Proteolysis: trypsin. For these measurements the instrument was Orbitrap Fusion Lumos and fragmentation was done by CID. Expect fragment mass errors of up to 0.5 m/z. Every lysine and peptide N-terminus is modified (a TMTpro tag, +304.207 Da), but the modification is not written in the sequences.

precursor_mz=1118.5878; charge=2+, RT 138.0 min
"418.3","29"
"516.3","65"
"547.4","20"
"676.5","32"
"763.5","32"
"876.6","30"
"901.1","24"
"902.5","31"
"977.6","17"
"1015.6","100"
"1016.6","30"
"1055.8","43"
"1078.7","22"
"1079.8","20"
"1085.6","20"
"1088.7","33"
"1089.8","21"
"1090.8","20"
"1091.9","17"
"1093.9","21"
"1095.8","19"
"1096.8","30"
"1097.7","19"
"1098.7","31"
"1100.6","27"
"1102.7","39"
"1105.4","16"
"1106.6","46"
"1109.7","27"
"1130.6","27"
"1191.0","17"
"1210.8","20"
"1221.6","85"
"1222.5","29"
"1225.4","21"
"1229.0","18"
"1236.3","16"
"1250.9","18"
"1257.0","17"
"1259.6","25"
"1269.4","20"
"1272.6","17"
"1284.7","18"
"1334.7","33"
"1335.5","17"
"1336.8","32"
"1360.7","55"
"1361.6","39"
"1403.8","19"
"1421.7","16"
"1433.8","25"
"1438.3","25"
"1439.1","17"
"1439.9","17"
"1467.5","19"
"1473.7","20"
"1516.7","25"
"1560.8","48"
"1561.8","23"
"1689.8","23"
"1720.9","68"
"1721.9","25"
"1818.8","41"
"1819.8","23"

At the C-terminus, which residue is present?
R, arginine.

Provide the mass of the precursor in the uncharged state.
Mass (neutral) 2235.161 Da, computed as (m/z − 1.00728) × 2.

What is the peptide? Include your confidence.
1) IEESITEDLSLADLMPR | secure, 99%

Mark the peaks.
1015.6 is y9; 1221.6 is b8; 1720.9 is b13; 516.3 is y4; 1360.7 is y12; 1560.8 is y14; 1106.6 is b7; 1818.8 is y16; 1361.6 is y12+i; 1334.7 is b9; 763.5 is b4; 676.5 is b3; 902.5 is y8; 876.6 is b5; 1016.6 is y9+i; 418.3 is b1; 1222.5 is b8+i; 1130.6 is y10; 1109.7 is precursor-H2O^2; 1259.6 is y11; 1721.9 is b13+i; 901.1 is y16-H2O^2; 1819.8 is y16+i; 1561.8 is y14+i; 1689.8 is y15; 1078.7 is a7; 1473.7 is y13; 547.4 is b2; 1403.8 is b10-H2O; 977.6 is b6; 1335.5 is b9+i; 1421.7 is b10